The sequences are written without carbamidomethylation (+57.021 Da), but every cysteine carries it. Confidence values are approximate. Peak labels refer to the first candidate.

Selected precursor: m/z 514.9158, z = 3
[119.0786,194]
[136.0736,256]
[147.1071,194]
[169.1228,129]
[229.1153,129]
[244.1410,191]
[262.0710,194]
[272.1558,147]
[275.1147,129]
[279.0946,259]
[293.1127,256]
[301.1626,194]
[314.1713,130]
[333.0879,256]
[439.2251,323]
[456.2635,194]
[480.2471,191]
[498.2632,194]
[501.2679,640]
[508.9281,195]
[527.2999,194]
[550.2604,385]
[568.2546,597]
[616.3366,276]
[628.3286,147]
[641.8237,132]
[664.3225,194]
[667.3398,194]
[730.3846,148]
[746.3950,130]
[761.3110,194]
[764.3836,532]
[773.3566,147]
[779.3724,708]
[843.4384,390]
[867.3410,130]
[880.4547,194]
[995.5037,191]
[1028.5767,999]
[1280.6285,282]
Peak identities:
imm Y: 136.07
y3: 439.23
b5: 501.27
y4-H2O: 550.26
y4: 568.25
b6: 664.32
y5: 667.34
y6: 764.38
b7: 779.37
Match: KTDGVYDPVEYEK, probability 0.99
Mods: none
Theoretical neutral mass: 1541.7250 Da
Matched intensity: 36%
Bonds covered: 6 of 12
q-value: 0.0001
Neutral mass: 1541.726 Da
Order not fixed by the main ion series: K1-V5, Y11-K13

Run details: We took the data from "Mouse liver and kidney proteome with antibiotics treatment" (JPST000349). Species: Mus musculus. Protein digestion was performed with trypsin. Instrument of acquisition: TripleTOF 5600.